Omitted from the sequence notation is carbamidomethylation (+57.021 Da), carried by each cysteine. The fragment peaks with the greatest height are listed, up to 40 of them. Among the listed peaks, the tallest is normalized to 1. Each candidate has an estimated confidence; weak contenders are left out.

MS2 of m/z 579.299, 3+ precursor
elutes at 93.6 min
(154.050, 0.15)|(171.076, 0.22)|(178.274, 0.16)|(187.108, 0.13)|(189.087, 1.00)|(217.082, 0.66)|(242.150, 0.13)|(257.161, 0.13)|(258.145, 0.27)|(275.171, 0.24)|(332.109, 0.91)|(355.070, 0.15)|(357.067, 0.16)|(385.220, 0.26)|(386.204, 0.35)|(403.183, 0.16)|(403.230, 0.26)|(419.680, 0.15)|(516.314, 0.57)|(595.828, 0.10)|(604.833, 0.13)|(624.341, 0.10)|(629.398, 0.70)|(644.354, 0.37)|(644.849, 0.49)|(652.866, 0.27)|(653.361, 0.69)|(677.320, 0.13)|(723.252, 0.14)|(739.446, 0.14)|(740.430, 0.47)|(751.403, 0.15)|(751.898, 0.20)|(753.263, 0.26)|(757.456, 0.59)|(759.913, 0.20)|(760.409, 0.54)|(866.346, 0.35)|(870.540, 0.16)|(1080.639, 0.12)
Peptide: none found
Observed mass: 1734.875 Da

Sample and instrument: Taxon: Saccharomyces cerevisiae. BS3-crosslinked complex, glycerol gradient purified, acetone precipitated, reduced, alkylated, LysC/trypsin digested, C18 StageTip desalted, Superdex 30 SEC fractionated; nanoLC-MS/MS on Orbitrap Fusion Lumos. Sample conditions: run type: fraction series; material: purified MCM2-7 double hexamer-Sld3/Sld7 protein complex; treatment: BS3 crosslinking; dose: 5 mM BS3; extract: tryptic peptides, size exclusion enriched crosslinked peptides; fraction: SEC fraction 9. Proteolytic enzyme: trypsin. Instrument for these spectra: Orbitrap Fusion Lumos.